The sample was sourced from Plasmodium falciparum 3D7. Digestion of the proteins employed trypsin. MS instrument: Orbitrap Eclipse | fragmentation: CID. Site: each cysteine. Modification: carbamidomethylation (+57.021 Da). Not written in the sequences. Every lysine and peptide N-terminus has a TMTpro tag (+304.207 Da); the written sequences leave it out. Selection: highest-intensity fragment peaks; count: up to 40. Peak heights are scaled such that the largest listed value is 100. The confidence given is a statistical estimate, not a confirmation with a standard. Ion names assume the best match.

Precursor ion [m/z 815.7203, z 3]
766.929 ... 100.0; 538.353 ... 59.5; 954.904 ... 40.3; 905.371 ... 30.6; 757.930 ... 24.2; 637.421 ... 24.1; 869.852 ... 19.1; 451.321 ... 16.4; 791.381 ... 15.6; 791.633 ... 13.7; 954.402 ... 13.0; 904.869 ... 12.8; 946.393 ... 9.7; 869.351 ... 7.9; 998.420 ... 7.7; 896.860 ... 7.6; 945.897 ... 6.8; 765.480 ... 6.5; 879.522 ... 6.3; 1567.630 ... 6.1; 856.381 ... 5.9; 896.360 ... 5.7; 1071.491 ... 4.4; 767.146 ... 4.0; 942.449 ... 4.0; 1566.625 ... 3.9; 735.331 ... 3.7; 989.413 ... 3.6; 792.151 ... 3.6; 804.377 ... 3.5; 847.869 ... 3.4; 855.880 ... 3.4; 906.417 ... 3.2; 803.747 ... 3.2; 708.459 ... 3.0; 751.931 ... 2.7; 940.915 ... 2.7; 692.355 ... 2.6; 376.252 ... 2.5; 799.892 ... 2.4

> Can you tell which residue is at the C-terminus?
Lysine (K)

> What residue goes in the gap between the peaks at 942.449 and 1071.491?
The two peaks differ by 129.042; this matches glutamate (E), residue mass 129.043.

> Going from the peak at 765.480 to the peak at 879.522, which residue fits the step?
The gap is 114.042, which matches asparagine (N), residue mass 114.043.

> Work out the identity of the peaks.
ion	m/z
b1+	376.252
y1+	451.321
y2+	538.353
y3+	637.421
b4+	692.355
y4+	708.459
y5+	765.480
y6+	879.522
b6+	942.449
b7+	1071.491
b11+	1566.625
b11+ isotope	1567.630

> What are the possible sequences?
{"ASNDSYENS[+79.9663]DVNGAVSK": 0.99}

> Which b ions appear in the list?
b1, b4, b6, b7 and b11.

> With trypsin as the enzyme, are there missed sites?
None were missed.

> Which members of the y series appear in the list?
y1, y2, y3, y4, y5 and y6.

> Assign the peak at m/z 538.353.
m/z 538.353 represents y2+, namely the last 2 residues (SK), charge 1+.